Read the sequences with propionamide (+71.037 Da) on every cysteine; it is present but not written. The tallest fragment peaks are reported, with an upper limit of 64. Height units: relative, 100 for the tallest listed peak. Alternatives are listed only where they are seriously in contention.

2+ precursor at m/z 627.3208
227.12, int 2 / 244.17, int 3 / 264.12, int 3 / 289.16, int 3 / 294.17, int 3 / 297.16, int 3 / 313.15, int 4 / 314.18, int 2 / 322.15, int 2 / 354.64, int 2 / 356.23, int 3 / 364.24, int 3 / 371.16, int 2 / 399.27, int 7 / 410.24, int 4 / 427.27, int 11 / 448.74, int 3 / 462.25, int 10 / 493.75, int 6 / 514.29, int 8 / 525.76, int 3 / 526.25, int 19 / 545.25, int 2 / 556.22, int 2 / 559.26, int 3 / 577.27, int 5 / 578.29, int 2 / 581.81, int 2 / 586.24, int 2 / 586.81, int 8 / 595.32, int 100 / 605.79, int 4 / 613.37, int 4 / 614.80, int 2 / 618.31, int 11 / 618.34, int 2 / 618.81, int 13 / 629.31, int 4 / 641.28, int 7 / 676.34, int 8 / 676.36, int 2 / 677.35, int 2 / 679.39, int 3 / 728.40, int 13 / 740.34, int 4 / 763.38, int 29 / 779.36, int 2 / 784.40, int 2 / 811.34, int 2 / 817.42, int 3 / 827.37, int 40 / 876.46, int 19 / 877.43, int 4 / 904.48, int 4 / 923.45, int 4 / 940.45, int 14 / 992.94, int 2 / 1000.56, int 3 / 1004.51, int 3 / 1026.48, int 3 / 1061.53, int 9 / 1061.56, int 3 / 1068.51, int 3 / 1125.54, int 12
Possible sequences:
1. KGQISVDGFM(+15.99)R - 99%
Calculated monoisotopic mass: 1252.6234 Da; Protein match: 1-phosphatidylinositol 4,5-bisphosphate phosphodiesterase beta-1 (PLCB1, Q9NQ66); Neutral mass: 1252.627 Da; Residues whose order the peaks leave open: G8-F9, M10-R11
Interpreted peaks:
227.12, int 2 [?] / 244.17, int 3 [?] / 264.12, int 3 [?] / 289.16, int 3 [?] / 294.17, int 3 [?] / 297.16, int 3 [b3-NH3] / 313.15, int 4 [?] / 314.18, int 2 [b3] / 322.15, int 2 [y2] / 354.64, int 2 [?] / 356.23, int 3 [?] / 364.24, int 3 [?] / 371.16, int 2 [?] / 399.27, int 7 [a4] / 410.24, int 4 [b4-NH3] / 427.27, int 11 [b4] / 448.74, int 3 [?] / 462.25, int 10 [y4-CH4SO] / 493.75, int 6 [?] / 514.29, int 8 [b5] / 525.76, int 3 [y9-H2O^2] / 526.25, int 19 [y4] / 545.25, int 2 [?] / 556.22, int 2 [?] / 559.26, int 3 [?] / 577.27, int 5 [y5-CH4SO] / 578.29, int 2 [?] / 581.81, int 2 [?] / 586.24, int 2 [?] / 586.81, int 8 [?] / 595.32, int 100 [precursor-CH4SO^2] / 605.79, int 4 [?] / 613.37, int 4 [b6] / 614.80, int 2 [?] / 618.31, int 11 [precursor-H2O^2] / 618.34, int 2 [?] / 618.81, int 13 [precursor-NH3^2] / 629.31, int 4 [?] / 641.28, int 7 [y5] / 676.34, int 8 [?] / 676.36, int 2 [?] / 677.35, int 2 [?] / 679.39, int 3 [?] / 728.40, int 13 [b7] / 740.34, int 4 [y6] / 763.38, int 29 [y7-CH4SO] / 779.36, int 2 [?] / 784.40, int 2 [?] / 811.34, int 2 [?] / 817.42, int 3 [?] / 827.37, int 40 [y7] / 876.46, int 19 [y8-CH4SO] / 877.43, int 4 [?] / 904.48, int 4 [?] / 923.45, int 4 [?] / 940.45, int 14 [y8] / 992.94, int 2 [?] / 1000.56, int 3 [?] / 1004.51, int 3 [y9-CH4SO] / 1026.48, int 3 [?] / 1061.53, int 9 [y10-CH4SO] / 1061.56, int 3 [?] / 1068.51, int 3 [y9] / 1125.54, int 12 [y10]

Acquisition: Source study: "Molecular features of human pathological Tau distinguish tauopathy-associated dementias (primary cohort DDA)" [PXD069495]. Organism: Homo sapiens. Pathological Tau was isolated from post-mortem brains of people with different tauopathies (Alzheimer disease, familial AD, chronic traumatic encephalopathy, corticobasal degeneration, Pick's disease, progressive supranuclear palsy, dementia with Lewy bodies) and healthy controls to map disease-specific post-translational modifications. This subset holds data-dependent acquisition runs of sarkosyl-insoluble Tau fractions from Alzheimer disease and chronic traumatic encephalopathy cases. Sample conditions: material: cerebral cortex; clinical group: chronic traumatic encephalopathy; extract: sarkosyl-insoluble fraction. Peptides were generated by digestion with trypsin. Tandem mass spectra were obtained on timsTOF Pro.